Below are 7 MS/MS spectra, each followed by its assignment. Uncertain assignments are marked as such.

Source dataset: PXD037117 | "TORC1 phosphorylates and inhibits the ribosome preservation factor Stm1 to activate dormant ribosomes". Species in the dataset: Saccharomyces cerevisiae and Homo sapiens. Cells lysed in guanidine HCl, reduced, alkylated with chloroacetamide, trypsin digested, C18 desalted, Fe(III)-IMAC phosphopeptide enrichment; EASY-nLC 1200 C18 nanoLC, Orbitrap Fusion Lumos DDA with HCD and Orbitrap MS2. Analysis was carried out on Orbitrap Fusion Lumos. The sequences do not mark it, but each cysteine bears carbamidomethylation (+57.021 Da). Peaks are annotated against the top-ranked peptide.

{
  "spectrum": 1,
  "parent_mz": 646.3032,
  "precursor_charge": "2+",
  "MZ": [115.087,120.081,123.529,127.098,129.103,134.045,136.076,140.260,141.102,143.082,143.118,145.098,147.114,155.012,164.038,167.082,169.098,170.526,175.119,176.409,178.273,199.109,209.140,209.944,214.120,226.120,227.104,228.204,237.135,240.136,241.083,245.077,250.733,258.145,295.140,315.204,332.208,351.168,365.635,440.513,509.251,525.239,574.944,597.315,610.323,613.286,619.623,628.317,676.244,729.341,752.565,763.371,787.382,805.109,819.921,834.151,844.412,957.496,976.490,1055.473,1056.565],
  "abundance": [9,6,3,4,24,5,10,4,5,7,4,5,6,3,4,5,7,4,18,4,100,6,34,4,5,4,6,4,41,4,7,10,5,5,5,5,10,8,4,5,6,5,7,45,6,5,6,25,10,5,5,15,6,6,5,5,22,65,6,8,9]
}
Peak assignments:
mz,ion
175.119,y1
209.140,a2
237.135,b2
332.208,b3-H2O
597.315,parent-H3PO4 2+
787.382,y7-H3PO4
844.412,y8-H3PO4
957.496,y9-H3PO4
1055.473,y9
1056.565,y10-H3PO4
Proposed peptide: HVIGLQMGS[+79.9663]NR
P(correct): 99%
Lower-ranked matches: none found

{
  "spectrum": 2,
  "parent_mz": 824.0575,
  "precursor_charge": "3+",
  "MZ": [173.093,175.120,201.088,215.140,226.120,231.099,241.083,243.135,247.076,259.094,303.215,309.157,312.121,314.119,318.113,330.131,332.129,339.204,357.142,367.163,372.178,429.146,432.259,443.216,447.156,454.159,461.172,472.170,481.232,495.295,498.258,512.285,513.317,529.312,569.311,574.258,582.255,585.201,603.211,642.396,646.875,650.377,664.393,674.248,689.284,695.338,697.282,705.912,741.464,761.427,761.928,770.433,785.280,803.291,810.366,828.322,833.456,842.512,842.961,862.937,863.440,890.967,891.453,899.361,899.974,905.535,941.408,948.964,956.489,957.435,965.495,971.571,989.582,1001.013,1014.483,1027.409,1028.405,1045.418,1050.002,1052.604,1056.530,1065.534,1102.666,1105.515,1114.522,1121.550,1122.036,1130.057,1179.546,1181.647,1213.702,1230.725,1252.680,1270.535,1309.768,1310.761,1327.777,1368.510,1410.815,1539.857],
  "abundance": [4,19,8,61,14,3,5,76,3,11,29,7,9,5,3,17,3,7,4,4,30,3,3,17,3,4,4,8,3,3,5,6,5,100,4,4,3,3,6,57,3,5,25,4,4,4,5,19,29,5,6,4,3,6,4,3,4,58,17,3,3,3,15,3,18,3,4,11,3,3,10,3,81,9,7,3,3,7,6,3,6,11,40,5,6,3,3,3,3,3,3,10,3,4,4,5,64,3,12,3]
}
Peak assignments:
mz,ion
173.093,internal EA-CO
175.120,y1
201.088,internal EA
215.140,a2
226.120,internal PQ
231.099,internal EE-CO
241.083,internal EE-H2O
243.135,b2
247.076,internal MD
259.094,internal EE
303.215,y2
312.121,internal EEA-H2O
314.119,internal EAM-H2O
318.113,internal AMD
330.131,internal EEA
332.129,internal EAM
339.204,internal PQL
372.178,b3
432.259,y3
443.216,b4
447.156,internal EAMD
461.172,internal EEAM
495.295,y8 2+
512.285,y4-NH3
529.312,y4
574.258,b5
642.396,y5
664.393,y11 2+
689.284,b6
705.912,y12-H3PO4 2+
741.464,y6
770.433,y13-H3PO4 2+
842.512,y7
862.937,y14 2+
863.440,y14 2+ 13C
891.453,y15 2+
899.974,y16-H3PO4 2+
948.964,y16 2+
965.495,y17-H3PO4 2+
971.571,y8-H2O
989.582,y8
1001.013,y18-H3PO4 2+
1014.483,y17 2+
1045.418,b10-H3PO4
1050.002,y18 2+
1065.534,y19-H3PO4 2+
1102.666,y9
1105.515,y19-H2O 2+
1114.522,y19 2+
1130.057,y20-H3PO4 2+
1213.702,y10-NH3
1230.725,y10
1270.535,b12-H3PO4
1309.768,y11-H2O
1310.761,y11-NH3
1327.777,y11
1368.510,b12
1410.815,y12-H3PO4
1539.857,y13-H3PO4
Proposed peptide: IEEAMDGSET[+79.9663]PQLFTVLPEKR
P(correct): 99%
Lower-ranked matches: none found

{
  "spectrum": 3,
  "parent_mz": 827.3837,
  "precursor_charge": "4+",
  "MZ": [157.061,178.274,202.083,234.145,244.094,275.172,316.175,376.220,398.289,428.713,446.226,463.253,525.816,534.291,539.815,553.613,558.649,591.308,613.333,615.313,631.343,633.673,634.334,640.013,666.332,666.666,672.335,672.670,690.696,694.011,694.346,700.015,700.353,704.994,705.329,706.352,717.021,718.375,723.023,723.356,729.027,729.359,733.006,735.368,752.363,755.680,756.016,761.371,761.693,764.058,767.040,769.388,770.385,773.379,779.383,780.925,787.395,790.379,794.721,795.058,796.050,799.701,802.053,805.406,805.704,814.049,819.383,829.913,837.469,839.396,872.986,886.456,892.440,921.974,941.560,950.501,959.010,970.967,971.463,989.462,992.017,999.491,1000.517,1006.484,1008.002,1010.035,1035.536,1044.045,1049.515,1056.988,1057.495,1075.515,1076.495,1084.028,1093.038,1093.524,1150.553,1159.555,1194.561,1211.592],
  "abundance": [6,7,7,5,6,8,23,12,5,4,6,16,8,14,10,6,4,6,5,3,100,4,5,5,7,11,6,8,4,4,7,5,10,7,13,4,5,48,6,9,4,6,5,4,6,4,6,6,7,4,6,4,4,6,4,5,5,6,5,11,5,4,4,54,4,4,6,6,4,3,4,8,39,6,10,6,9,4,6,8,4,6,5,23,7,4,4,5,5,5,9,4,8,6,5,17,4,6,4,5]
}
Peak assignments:
mz,ion
202.083,internal SN
244.094,internal AGD
275.172,y3
316.175,y7 2+
376.220,y4
398.289,b3
446.226,y5-NH3
463.253,y5
534.291,y6
539.815,b9 2+
613.333,y7-H2O
631.343,y7
704.994,b18 3+
705.329,b18 3+ 13C
718.375,y8
787.395,y9-H2O
805.406,y9
805.704,b21 3+
819.383,y18 2+
829.913,b14-H3PO4 2+
886.456,b15-H3PO4 2+
892.440,y10
921.974,b16-H3PO4 2+
941.560,b8
970.967,b16 2+
971.463,b16 2+ 13C
989.462,y11-NH3
1006.484,y11
1008.002,b18-H3PO4 2+
1056.988,b18 2+
1057.495,b18 2+ 13C
1075.515,y12-H2O
1076.495,y12-NH3
1093.524,y12
1194.561,y13
Proposed peptide: LKRPTPTFHS[+79.9663]S[+79.9663]RTSLAGDTSNSSSPASTGAK
P(correct): 30%
Lower-ranked matches: LKRPTPTFHSS[+79.9663]RTS[+79.9663]LAGDTSNSSSPASTGAK 15%; LKRPTPTFHS[+79.9663]SRTS[+79.9663]LAGDTSNSSSPASTGAK 15%; LKRPTPTFHS[+79.9663]SRT[+79.9663]SLAGDTSNSSSPASTGAK 10%; other 30%
The fragments leave the site open.

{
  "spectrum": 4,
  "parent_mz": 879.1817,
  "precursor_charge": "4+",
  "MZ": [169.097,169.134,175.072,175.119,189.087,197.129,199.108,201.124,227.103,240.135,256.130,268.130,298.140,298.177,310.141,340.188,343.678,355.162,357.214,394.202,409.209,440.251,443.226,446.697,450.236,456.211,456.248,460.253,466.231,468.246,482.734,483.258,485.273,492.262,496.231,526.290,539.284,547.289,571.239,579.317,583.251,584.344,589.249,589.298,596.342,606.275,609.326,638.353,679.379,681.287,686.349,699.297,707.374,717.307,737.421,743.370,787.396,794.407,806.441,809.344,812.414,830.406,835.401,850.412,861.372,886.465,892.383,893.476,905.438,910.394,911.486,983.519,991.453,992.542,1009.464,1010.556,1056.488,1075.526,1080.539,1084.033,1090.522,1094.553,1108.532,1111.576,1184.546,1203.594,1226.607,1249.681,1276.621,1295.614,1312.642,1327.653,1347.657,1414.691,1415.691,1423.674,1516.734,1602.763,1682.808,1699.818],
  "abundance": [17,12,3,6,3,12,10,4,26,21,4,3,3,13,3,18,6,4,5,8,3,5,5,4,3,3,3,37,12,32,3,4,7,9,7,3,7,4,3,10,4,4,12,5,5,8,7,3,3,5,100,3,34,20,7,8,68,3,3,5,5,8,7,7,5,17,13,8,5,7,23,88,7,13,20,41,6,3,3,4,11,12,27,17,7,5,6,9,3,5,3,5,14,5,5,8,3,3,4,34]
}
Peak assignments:
mz,ion
169.097,internal PA
169.134,internal VP-CO
175.072,b2
175.119,y1
189.087,internal ST
197.129,internal VP
199.108,internal TP
201.124,internal TV
227.103,internal PE
240.135,internal PAA
256.130,b3-H2O
298.140,internal APE
298.177,internal PVT
340.188,internal PEL
343.678,y6 2+
394.202,y7 2+
443.226,y4-NH3
446.697,b8-H2O 2+
456.248,b9-H3PO4 2+
460.253,y4
466.231,internal PAAPE
468.246,internal PELQ
483.258,y9-H2O 2+
485.273,b5-H3PO4
492.262,y9 2+
496.231,b9-H2O 2+
526.290,internal PETVV
547.289,y10-H2O 2+
579.317,internal PAAPEL
583.251,b5
589.249,internal PSTSTD
589.298,y5
686.349,y6
787.396,y7
809.344,b7
812.414,b8-H3PO4
850.412,y16 2+
886.465,y8
892.383,b8-H2O
905.438,y17-H2O 2+
910.394,b8
911.486,b9-H3PO4
983.519,y9
991.453,b9-H2O
1009.464,b9
1010.556,b10-H3PO4
1075.526,y20-NH3 2+
1080.539,a10
1084.033,y20 2+
1090.522,b10-H2O
1094.553,y10-NH3
1108.532,b10
1111.576,y10
1203.594,y23 2+
1226.607,y11
1249.681,b13-H3PO4
1276.621,b12
1327.653,y12
1347.657,b13
1414.691,y13
1415.691,y13 13C
1602.763,y15
1699.818,y16
Proposed peptide: SSVKT[+79.9663]PETVVPAAPELQPSTSTDQPVTPEPTSR
P(correct): 75%
Lower-ranked matches: SS[+79.9663]VKTPETVVPAAPELQPSTSTDQPVTPEPTSR 20%; S[+79.9663]SVKTPETVVPAAPELQPSTSTDQPVTPEPTSR 5%
The fragments leave the site open.

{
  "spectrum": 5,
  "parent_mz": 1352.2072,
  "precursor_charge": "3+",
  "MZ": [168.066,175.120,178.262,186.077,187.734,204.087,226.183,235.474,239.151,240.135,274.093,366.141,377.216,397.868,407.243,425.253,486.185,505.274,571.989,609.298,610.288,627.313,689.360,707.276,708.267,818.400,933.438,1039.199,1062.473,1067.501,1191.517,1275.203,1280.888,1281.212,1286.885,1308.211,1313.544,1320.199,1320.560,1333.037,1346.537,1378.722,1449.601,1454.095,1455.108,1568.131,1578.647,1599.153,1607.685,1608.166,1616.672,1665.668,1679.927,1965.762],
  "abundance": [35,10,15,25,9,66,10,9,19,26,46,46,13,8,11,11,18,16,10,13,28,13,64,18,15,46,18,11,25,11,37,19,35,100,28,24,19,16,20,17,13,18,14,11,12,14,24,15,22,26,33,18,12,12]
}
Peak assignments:
mz,ion
175.120,y1
239.151,b2-H2O
240.135,b2-NH3
377.216,y3
425.253,b4-H3PO4
505.274,y5
627.313,b6-H3PO4
689.360,y7
707.276,b6-H2O
708.267,b6-NH3
818.400,y8
933.438,y9
1062.473,y10
1067.501,b10-H3PO4
1191.517,y11
1320.560,y12
1346.537,parent-NH3 3+
1449.601,y13
1454.095,y25-H3PO4 2+
1578.647,y14
1616.672,y28-H3PO4 2+
1665.668,y28 2+
1965.762,y17
Proposed peptide: QKS[+79.9663]VSDPVEDKKEQES[+79.9663]DEEEEEEEEDEPSGATTR
P(correct): 80%
Lower-ranked matches: QKSVS[+79.9663]DPVEDKKEQES[+79.9663]DEEEEEEEEDEPSGATTR 15%
The fragments leave the site open.

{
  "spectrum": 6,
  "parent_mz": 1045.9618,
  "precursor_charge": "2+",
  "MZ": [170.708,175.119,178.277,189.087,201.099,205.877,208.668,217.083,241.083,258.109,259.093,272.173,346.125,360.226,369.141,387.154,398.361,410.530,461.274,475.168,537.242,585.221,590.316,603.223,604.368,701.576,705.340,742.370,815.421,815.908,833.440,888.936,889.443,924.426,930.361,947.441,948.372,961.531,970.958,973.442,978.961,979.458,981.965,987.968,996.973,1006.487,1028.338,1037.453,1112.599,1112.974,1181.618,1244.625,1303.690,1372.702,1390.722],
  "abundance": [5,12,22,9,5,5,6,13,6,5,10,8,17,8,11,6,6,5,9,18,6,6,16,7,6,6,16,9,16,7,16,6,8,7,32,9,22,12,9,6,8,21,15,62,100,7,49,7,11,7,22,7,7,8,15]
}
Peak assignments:
mz,ion
189.087,a2
217.083,b2
346.125,b3
360.226,y3
369.141,internal EEQ-H2O
387.154,internal EEQ
461.274,y4
475.168,b4
585.221,b5-H2O
590.316,y5
603.223,b5
705.340,y6
815.421,y7-H2O
833.440,y7
888.936,y16-H3PO4 2+
889.443,y16-H3PO4 2+ 13C
961.531,y8
996.973,parent-H3PO4 2+
1037.453,parent-NH3 2+
1303.690,y12-H3PO4
1390.722,y13-H3PO4
Proposed peptide: SEEEQSSSS[+79.9663]VKKDETNVK
P(correct): 30%
Lower-ranked matches: SEEEQSS[+79.9663]SSVKKDETNVK 30%; SEEEQSSS[+79.9663]SVKKDETNVK 25%; SEEEQS[+79.9663]SSSVKKDETNVK 10%
The fragments leave the site open.

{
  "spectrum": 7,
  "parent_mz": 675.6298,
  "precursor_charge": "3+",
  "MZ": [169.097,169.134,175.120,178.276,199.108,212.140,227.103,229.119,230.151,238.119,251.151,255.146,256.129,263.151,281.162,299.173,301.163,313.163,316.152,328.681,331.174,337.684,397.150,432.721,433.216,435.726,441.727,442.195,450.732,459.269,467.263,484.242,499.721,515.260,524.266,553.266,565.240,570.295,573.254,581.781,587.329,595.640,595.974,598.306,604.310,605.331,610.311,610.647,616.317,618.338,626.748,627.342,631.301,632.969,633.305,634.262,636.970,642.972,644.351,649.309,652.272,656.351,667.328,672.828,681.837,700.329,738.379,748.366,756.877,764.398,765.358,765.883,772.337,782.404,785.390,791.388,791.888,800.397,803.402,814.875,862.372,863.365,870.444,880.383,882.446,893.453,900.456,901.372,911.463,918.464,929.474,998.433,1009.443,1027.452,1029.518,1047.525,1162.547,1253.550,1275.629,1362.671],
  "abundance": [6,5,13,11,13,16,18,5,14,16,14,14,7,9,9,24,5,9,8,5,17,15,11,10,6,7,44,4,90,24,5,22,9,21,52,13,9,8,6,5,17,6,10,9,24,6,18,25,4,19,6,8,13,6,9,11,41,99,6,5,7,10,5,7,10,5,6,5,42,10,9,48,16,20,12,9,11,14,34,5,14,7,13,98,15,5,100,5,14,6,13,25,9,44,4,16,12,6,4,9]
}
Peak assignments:
mz,ion
169.097,internal PA
175.120,y1
199.108,internal PE-CO
212.140,b2-H2O
227.103,internal PE
229.119,internal LD
230.151,b2
238.119,internal PAS-H2O
256.129,internal PAS
299.173,b3-H3PO4
316.152,internal SLD
331.174,y3-H3PO4
337.684,y6-H3PO4 2+
397.150,b3
442.195,internal PESQ
450.732,y8-H3PO4 2+
459.269,y4-H3PO4
467.263,b5-H3PO4
484.242,internal PASLD
499.721,y8 2+
524.266,y9-H3PO4 2+
565.240,b5
570.295,internal PESQK
573.254,y9 2+
581.781,y10-H3PO4 2+
587.329,y5-H3PO4
634.262,b6-H2O
642.972,parent-H3PO4 3+
652.272,b6
681.837,y12-H3PO4 2+
765.358,b7
765.883,y14-H3PO4 2+
772.337,y6
782.404,b8-H3PO4
803.402,y7-H3PO4
814.875,y14 2+
862.372,b8-H2O
863.365,b8-NH3
880.383,b8
900.456,y8-H3PO4
901.372,y7
929.474,b9-H3PO4
998.433,y8
1009.443,b9-H2O
1027.452,b9
1047.525,y9-H3PO4
1162.547,y10-H3PO4
1253.550,b11
1275.629,y11-H3PO4
1362.671,y12-H3PO4
Proposed peptide: KTS[+79.9663]PASLDFPESQKSS[+79.9663]R
P(correct): 50%
Lower-ranked matches: KTS[+79.9663]PASLDFPESQKS[+79.9663]SR 45%
The fragments leave the site open.